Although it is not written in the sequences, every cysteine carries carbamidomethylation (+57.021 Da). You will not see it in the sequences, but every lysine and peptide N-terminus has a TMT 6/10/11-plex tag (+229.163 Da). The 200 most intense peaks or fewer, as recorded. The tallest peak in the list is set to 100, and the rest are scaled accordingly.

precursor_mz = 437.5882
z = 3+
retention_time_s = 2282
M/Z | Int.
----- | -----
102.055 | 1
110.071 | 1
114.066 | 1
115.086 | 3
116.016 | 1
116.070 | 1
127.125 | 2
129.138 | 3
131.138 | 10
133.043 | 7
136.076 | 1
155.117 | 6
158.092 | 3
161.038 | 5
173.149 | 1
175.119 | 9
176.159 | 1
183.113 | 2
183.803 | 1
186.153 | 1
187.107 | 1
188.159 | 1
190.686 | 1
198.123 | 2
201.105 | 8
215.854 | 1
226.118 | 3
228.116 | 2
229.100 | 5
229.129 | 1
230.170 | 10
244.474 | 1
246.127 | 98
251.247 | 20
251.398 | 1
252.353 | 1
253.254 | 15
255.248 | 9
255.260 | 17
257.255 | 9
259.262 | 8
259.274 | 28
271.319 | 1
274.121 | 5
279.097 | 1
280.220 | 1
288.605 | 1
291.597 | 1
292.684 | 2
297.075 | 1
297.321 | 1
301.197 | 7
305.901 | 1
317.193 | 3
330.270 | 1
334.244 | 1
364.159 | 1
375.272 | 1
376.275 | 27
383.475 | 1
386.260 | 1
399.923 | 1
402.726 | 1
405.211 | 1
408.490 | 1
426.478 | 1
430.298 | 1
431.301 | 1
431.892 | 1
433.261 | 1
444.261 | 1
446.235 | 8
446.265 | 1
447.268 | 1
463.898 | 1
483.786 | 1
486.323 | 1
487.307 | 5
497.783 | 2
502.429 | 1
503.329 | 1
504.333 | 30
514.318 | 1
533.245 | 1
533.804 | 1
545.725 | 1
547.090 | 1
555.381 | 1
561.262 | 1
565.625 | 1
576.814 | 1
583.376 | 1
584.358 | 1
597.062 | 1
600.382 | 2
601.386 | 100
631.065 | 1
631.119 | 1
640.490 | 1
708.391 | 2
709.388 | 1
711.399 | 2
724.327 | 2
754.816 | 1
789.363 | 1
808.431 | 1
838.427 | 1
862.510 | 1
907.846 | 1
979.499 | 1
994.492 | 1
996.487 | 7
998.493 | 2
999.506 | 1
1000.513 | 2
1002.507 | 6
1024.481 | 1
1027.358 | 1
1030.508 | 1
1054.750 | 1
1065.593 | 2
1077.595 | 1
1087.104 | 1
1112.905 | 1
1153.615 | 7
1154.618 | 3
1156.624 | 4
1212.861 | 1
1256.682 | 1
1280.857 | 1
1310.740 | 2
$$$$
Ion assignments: 175.119 is y1, 317.193 is y3, 446.235 is y4, 561.262 is y5, 724.327 is y6, 433.261 is b3++, 497.783 is b4++, 1065.593 is b5, 158.092 is y1-NH3, 229.129 is y2-NH3, 1310.740 is prec, 102.055 is immonium E, 136.076 is immonium Y, 230.170 is tag ion, 127.125 is tag reporter, 129.138 is tag reporter, 131.138 is tag reporter
Proposed peptide: KYDEAAR
Assignment confidence: 0.90
Calculated mass: 1309.7396 Da | Source protein: Tropomyosin (MGAL_10B038529, A0A8B6F9D9) | Organism: Mytilus galloprovincialis

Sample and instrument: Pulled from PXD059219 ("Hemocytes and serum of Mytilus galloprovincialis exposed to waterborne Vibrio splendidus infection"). The sample was obtained from Mytilus galloprovincialis. The sample: run type: fraction series; material: hemocytes; tmt mix: 5 control and 5 Vibrio splendidus infected pools; fraction: high pH fraction 3. The peptides result from digestion with trypsin. Measurements were performed with LTQ Orbitrap Elite as the instrument.